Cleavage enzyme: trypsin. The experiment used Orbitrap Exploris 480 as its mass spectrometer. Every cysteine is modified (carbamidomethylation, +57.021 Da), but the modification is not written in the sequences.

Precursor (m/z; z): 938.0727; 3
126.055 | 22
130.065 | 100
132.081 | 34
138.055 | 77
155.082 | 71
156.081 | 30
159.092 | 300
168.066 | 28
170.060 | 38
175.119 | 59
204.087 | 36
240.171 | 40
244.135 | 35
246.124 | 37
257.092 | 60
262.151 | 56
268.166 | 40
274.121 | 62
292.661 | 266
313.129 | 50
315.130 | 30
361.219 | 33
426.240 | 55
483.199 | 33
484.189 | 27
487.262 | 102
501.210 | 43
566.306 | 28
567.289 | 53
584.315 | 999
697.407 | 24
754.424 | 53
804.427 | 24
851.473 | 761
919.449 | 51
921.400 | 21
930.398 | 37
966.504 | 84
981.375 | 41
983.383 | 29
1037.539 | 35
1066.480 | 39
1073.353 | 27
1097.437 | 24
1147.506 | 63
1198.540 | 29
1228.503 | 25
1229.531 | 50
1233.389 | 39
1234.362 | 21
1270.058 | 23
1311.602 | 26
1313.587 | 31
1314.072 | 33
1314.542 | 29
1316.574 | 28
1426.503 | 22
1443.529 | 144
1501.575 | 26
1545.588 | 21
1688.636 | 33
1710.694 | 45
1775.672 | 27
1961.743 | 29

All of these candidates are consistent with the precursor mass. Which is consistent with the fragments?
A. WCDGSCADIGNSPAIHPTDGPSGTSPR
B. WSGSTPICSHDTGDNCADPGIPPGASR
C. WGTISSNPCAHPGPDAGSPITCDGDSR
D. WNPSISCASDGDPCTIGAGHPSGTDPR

B fits best. How many b and y ions does each candidate match? 3 for A, 20 for B, 3 for C and 2 for D.

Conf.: very strong
Annotation: 584.315 = y_6; 851.473 = y_9; 159.092 = W immonium; 292.661 = y_6^2; 487.262 = y_5; 966.504 = y_10; 155.082 = int PG; 1147.506 = y_22^2; 274.121 = b_2; 175.119 = y_1; 262.151 = y_2; 426.240 = y_9^2; 567.289 = y_6-NH3; 754.424 = y_8; 313.129 = b_3-H2O; 501.210 = b_5-H2O; 981.375 = b_18^2; 268.166 = int PGI; 246.124 = a_2; 1037.539 = y_11; 244.135 = y_5^2; 1961.743 = b_18; 566.306 = y_6-H2O; 1775.672 = b_16; 1311.602 = y_13; 1228.503 = b_11; 697.407 = y_7; 1270.058 = y_25^2